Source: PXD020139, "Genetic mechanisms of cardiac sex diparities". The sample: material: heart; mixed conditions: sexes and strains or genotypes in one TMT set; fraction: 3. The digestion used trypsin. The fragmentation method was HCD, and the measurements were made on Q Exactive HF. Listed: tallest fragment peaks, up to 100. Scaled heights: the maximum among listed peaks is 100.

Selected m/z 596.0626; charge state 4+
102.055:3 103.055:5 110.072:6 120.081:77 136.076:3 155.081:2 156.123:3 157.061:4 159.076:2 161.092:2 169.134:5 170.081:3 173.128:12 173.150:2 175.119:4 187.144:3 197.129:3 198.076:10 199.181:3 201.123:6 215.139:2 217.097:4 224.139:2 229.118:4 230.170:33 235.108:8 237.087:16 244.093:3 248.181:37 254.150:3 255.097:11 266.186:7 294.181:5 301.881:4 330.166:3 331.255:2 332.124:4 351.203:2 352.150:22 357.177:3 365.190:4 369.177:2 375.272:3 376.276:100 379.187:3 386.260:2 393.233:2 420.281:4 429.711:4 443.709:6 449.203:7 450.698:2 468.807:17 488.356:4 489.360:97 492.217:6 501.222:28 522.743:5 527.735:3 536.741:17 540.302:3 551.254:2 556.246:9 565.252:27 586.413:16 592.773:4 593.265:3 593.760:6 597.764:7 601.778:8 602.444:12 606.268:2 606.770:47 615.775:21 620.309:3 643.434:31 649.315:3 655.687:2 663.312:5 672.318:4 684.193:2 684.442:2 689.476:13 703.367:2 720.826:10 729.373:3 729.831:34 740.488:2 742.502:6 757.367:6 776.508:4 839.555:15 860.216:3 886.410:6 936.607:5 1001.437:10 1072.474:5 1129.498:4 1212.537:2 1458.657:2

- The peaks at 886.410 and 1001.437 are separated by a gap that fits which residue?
  With a residue mass of 115.027, aspartate (D) matches the gap of 115.027.

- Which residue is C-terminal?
  K = lysine.

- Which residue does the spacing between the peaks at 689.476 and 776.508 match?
  The gap is 87.032, which matches serine (S), residue mass 87.032.

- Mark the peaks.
  102.055 immonium E
110.072 immonium H
120.081 immonium F
159.076 internal GT
173.128 internal SL-CO
187.144 internal TL-CO
197.129 internal TL-H2O
201.123 internal SL
215.139 internal TL
217.097 internal FS-H2O
229.118 internal LD
230.170 tag ion
235.108 internal FS
244.093 internal DAG
330.166 internal TLD
376.276 y1+
379.187 b5++
443.709 b6++
489.360 y2+
492.217 b7-H2O++
501.222 b7++
527.735 b8-H2O++
536.741 b8++
556.246 b9-H2O++
565.252 b9++
602.444 y3+
606.770 b10-H2O++
615.775 b10++
620.309 b4+
663.312 b11-H2O++
672.318 b11++
689.476 y4+
720.826 b12-H2O++
729.373 a5+
729.831 b12++
757.367 b5+
776.508 y5+
886.410 b6+
1001.437 b7+
1072.474 b8+
1129.498 b9+
1212.537 b10-H2O+
1458.657 b12+

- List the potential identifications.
  (+229.16)-TSDSHEDAGTLDFSSLLK(+229.16)
ID confidence: very strong, 99%

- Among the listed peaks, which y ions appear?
  y1, y2, y3, y4 and y5.

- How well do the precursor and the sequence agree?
  Calculated m/z 596.0614 implies an error of +2.1 ppm.

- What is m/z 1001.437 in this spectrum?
  The ion observed at m/z 1001.437 is b7+. It represents the first 7 residues (TSDSHED), charge 1+.

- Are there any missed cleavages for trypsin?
  The peptide contains none.